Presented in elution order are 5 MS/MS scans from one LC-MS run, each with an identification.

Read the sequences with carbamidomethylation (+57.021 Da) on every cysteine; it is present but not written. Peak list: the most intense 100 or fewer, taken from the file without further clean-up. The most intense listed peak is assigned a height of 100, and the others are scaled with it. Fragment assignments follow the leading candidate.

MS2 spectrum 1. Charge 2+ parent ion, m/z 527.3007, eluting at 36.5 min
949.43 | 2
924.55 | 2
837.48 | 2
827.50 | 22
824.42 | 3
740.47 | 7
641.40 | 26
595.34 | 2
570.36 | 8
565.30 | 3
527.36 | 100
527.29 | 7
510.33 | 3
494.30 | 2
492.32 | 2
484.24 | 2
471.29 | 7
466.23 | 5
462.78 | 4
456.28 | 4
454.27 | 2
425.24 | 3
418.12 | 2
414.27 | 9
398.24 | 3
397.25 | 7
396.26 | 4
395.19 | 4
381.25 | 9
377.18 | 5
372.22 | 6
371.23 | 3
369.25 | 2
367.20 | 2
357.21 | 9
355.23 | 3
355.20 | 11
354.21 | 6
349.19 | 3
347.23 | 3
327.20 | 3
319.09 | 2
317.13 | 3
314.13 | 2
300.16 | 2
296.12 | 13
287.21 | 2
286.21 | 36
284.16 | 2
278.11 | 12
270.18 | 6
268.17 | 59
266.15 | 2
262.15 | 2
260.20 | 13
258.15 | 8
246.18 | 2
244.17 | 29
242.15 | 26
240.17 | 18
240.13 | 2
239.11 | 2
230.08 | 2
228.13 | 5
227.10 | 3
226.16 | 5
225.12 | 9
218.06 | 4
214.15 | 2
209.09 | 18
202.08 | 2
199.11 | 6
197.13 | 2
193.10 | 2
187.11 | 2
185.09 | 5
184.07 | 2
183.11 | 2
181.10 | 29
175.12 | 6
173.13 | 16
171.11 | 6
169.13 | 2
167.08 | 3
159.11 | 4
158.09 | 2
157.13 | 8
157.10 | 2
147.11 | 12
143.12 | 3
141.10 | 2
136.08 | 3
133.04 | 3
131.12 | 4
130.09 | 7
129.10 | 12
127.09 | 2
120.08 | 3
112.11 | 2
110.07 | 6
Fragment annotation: 147.11 (y1 +K), 244.17 (y2 +P), 372.22 (y3 +Q), 471.29 (y4 +V), 570.36 (y5 +V), 641.40 (y6 +A), 740.47 (y7 +V), 827.50 (y8 +S), 924.55 (y9 +P), 462.78 (y9^2), 227.10 (b2 +(+42.01)-SP), 314.13 (b3 +S), 484.24 (b5 +VA), 129.10 (y1-H2O), 130.09 (y1-NH3), 226.16 (y2-H2O), 354.21 (y3-H2O), 355.20 (y3-NH3), 454.27 (y4-NH3), 209.09 (b2-H2O), 296.12 (b3-H2O), 395.19 (b4-H2O), 466.23 (b5-H2O), 565.30 (b6-H2O), 199.11 (a2), 240.13 (int SVA-H2O), 258.15 (int SVA), 266.15 (int PSV-H2O), 270.18 (int VAV), 284.16 (int PSV), 327.20 (int VVQ), 357.21 (int SVAV), 369.25 (int VAVV), 398.24 (int AVVQ)
Ranked matches:
1. (+42.01)-SPSVAVVQPK - 99%
Mass error: +0.2 ppm
Bonds covered: 9 of 9

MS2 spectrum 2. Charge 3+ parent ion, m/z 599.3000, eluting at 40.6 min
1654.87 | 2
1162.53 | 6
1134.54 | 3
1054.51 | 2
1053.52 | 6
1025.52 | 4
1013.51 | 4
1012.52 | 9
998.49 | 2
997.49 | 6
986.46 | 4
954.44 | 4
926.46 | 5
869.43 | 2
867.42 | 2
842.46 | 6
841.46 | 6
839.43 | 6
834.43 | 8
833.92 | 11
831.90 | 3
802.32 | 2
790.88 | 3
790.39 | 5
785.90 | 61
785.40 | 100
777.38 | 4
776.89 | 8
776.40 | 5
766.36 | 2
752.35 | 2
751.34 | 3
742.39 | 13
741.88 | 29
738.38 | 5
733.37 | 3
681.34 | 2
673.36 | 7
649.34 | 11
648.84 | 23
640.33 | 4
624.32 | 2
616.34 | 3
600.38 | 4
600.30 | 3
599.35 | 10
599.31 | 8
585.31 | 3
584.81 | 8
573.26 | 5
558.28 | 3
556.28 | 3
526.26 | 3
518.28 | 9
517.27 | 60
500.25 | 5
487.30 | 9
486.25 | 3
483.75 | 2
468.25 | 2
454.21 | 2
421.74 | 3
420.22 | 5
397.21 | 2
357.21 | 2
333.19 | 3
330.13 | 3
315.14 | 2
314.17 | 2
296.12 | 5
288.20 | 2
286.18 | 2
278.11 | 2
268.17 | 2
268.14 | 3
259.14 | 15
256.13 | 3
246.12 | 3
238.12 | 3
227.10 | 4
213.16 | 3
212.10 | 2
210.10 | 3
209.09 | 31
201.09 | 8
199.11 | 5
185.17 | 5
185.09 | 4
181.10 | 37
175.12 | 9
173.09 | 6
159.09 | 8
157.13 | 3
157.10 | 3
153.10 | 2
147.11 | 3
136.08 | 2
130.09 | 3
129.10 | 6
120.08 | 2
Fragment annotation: 175.12 (y1 +R), 333.19 (y3 +TG), 420.22 (y4 +S), 517.27 (y5 +P), 259.14 (y5^2), 616.34 (y6 +V), 673.36 (y7 +G), 1012.52 (y10 +PNQ), 584.81 (y11^2 +R), 648.84 (y12^2 +Q), 741.88 (y13^2 +W), 785.40 (y14^2 +S), 833.92 (y15^2 +P), 556.28 (y15^3), 227.10 (b2 +(+42.01)-SP), 500.25 (y5-NH3), 640.33 (y12-NH3^2), 733.37 (y13-NH3^2), 776.40 (y14-H2O^2), 776.89 (y14-NH3^2), 209.09 (b2-H2O), 296.12 (b3-H2O), 766.36 (b6-H2O), 1162.53 (b10-H2O), 199.11 (a2), 129.10 (int GV-CO), 157.10 (int GV), 185.09 (int PS), 212.10 (int PN), 315.14 (int WQ), 558.28 (int SWQR), 159.09 (immonium W), 210.10 (b2-H2O 13C), 518.28 (y5 13C), 585.31 (y11^2 13C), 649.34 (y12^2 13C), 742.39 (y13^2 13C), 777.38 (y14-NH3^2 13C), 785.90 (y14^2 13C), 834.43 (y15^2 13C)
Ranked matches:
1. (+42.01)-SPSWQRPNQGVPSTGR - 99%
Mass error: +1.1 ppm
Bonds covered: 12 of 15

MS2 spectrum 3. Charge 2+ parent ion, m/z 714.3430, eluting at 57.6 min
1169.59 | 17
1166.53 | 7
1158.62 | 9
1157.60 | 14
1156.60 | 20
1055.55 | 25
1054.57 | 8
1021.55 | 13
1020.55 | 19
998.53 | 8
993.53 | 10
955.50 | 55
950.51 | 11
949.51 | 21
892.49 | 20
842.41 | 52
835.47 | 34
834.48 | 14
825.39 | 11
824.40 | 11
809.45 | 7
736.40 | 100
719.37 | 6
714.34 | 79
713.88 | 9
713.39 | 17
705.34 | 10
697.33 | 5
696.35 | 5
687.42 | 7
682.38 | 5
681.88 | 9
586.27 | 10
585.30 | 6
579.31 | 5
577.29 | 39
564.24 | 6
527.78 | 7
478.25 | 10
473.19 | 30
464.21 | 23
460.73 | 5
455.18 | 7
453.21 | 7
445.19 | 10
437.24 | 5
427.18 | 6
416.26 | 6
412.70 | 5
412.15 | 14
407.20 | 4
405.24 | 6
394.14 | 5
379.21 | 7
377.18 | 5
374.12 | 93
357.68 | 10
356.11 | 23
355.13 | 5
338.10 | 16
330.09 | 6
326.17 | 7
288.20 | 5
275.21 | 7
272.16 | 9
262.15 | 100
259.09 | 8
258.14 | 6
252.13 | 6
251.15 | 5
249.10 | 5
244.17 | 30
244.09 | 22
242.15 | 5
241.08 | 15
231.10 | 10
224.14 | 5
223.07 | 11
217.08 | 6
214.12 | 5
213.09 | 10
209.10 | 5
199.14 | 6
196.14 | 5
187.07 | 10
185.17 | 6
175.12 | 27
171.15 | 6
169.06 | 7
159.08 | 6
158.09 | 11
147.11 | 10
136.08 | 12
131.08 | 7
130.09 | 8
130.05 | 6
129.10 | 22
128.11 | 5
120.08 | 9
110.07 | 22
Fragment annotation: 175.12 (y1 +R), 262.15 (y2 +S), 377.18 (y3 +D), 464.21 (y4 +S), 577.29 (y5 +L), 357.68 (y6^2 +H), 842.41 (y7 +Q), 955.50 (y8 +L), 478.25 (y8^2), 1054.57 (y9 +V), 527.78 (y9^2), 1169.59 (y10 +D), 585.30 (y10^2), 259.09 (b2 +(+42.01)-DT), 374.12 (b3 +D), 473.19 (b4 +V), 586.27 (b5 +L), 1166.53 (b10), 158.09 (y1-NH3), 696.35 (y6-H2O), 697.33 (y6-NH3), 824.40 (y7-H2O), 825.39 (y7-NH3), 412.70 (y7-H2O^2), 241.08 (b2-H2O), 356.11 (b3-H2O), 455.18 (b4-H2O), 130.05 (a1), 231.10 (a2), 445.19 (a4), 705.34 (prec-H2O^2), 714.34 (prec^2), 217.08 (int TD), 242.15 (int LQ), 251.15 (int HL), 379.21 (int LQH), 453.21 (int HLSD), 110.07 (immonium H)
Ranked matches:
1. (+42.01)-DTDVLQHLSDSR - 99%
Mass error: +1.8 ppm
Bonds covered: 10 of 11

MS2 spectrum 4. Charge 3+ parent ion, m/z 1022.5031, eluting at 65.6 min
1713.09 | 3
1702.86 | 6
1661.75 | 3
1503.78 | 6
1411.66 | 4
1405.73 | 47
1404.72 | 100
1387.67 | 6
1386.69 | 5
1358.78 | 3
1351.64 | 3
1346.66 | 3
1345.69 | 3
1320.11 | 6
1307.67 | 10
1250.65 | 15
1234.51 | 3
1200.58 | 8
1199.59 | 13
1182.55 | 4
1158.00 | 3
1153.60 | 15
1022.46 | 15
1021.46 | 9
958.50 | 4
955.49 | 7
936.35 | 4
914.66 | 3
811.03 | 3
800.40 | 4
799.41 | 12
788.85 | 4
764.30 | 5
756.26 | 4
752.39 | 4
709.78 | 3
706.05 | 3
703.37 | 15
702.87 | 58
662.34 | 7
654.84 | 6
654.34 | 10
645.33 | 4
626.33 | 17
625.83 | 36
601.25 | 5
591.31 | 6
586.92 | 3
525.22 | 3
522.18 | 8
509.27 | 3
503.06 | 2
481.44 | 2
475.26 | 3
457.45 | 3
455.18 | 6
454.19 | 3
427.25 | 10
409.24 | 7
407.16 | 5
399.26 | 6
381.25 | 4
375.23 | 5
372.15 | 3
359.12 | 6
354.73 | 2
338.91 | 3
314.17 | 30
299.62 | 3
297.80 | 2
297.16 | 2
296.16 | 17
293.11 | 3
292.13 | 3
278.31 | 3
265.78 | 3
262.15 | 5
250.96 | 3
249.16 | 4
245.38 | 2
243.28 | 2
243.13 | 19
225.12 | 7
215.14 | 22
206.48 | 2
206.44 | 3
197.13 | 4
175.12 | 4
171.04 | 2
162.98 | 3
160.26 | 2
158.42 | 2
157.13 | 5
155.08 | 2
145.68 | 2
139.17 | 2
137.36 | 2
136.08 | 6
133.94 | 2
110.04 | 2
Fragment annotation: 175.12 (y1 +R), 262.15 (y2 +S), 375.23 (y3 +I), 591.31 (y5 +SE), 296.16 (y5^2), 662.34 (y6 +A), 799.41 (y7 +H), 955.49 (y9 +GV), 1153.60 (y11 +PT), 1250.65 (y12 +P), 625.83 (y12^2), 1307.67 (y13 +G), 654.34 (y13^2), 1404.72 (y14 +P), 702.87 (y14^2), 1503.78 (y15 +V), 752.39 (y15^2), 1411.66 (y27^2), 243.13 (b2 +EI), 314.17 (b3 +A), 427.25 (b4 +I), 645.33 (y6-NH3), 1386.69 (y14-H2O), 1387.67 (y14-NH3), 225.12 (b2-H2O), 409.24 (b4-H2O), 215.14 (a2), 399.26 (a4), 155.08 (int PG), 197.13 (int VP), 292.13 (int YQ), 359.12 (int QDD), 372.15 (int GDAQ), 407.16 (int YQD), 522.18 (int YQDD), 136.08 (immonium Y), 626.33 (y12^2 13C), 654.84 (y13^2 13C), 703.37 (y14^2 13C), 800.40 (y7 13C), 1405.73 (y14 13C)
Ranked matches:
1. EIAIYQDDLEGDAQVPGPPTGVHASEISR isolated at M+1 - 85%
2. anything else - 15%
Bonds covered: 15 of 28

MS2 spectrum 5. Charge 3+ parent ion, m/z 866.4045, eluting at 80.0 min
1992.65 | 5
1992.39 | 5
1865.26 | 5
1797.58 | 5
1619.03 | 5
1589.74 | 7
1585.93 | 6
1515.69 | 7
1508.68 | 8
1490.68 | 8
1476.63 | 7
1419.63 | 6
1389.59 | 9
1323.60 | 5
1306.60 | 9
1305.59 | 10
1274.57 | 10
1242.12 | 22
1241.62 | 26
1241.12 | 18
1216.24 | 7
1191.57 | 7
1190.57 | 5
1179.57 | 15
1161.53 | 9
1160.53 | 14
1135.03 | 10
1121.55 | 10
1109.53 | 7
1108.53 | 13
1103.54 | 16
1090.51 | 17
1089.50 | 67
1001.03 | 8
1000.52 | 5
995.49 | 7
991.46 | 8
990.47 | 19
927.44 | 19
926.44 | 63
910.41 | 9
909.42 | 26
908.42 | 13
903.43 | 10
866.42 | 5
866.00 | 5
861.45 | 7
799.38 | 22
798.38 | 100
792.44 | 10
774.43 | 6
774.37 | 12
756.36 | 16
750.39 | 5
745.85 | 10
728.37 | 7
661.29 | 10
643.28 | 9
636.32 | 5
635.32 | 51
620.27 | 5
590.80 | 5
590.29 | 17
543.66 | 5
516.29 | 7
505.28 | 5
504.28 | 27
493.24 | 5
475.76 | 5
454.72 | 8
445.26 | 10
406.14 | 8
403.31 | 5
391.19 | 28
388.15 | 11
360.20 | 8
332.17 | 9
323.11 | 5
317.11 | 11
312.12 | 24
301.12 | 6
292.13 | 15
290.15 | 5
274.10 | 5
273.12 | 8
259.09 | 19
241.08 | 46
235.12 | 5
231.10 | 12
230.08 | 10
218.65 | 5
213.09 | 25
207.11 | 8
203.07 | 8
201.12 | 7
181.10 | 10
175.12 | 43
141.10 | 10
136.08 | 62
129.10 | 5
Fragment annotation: 175.12 (y1 +R), 290.15 (y2 +D), 391.19 (y3 +T), 504.28 (y4 +L), 635.32 (y5 +M), 798.38 (y6 +Y), 926.44 (y7 +Q), 1089.50 (y8 +Y), 1160.53 (y9 +A), 1274.57 (y10 +N), 1476.63 (y12 +SD), 1589.74 (y13 +I), 259.09 (b2 +(+42.01)-SE), 661.29 (b6), 774.37 (b7 +I), 1121.55 (b10 +FSI), 1323.60 (b12 +SD), 1508.68 (b14 +NA), 273.12 (y2-NH3), 908.42 (y7-H2O), 909.42 (y7-NH3), 454.72 (y7-H2O^2), 241.08 (b2-H2O), 312.12 (b3-H2O), 643.28 (b6-H2O), 756.36 (b7-H2O), 903.43 (b8-H2O), 990.47 (b9-H2O), 1103.54 (b10-H2O), 1190.57 (b11-H2O), 1419.63 (b13-H2O), 1490.68 (b14-H2O), 745.85 (b14-H2O^2), 231.10 (a2), 201.12 (int SI), 203.07 (int SD), 230.08 (int DN), 235.12 (int PH), 292.13 (int YQ), 301.12 (int DNA), 317.11 (int SDN), 332.17 (int PPH), 388.15 (int SDNA), 445.26 (int PPHI), 136.08 (immonium Y), 505.28 (y4 13C), 636.32 (y5 13C), 799.38 (y6 13C), 927.44 (y7 13C), 1090.51 (y8 13C), 1161.53 (y9 13C), 1191.57 (b11-H2O 13C)
Ranked matches:
1. (+42.01)-SEAPPHIFSISDNAYQYMLTDR - 99%
Mass error: +0.5 ppm
Bonds covered: 15 of 21

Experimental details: The sample was prepared from Homo sapiens. The sample: clinical group: histologically normal; time: adult; material: heart; extract: SDS-PAGE gel protein fractionation; method: gel fractionation, LTQ Orbitrap Elite; fraction: 10. The digesting enzyme was trypsin. The peptide ions were fragmented by HCD.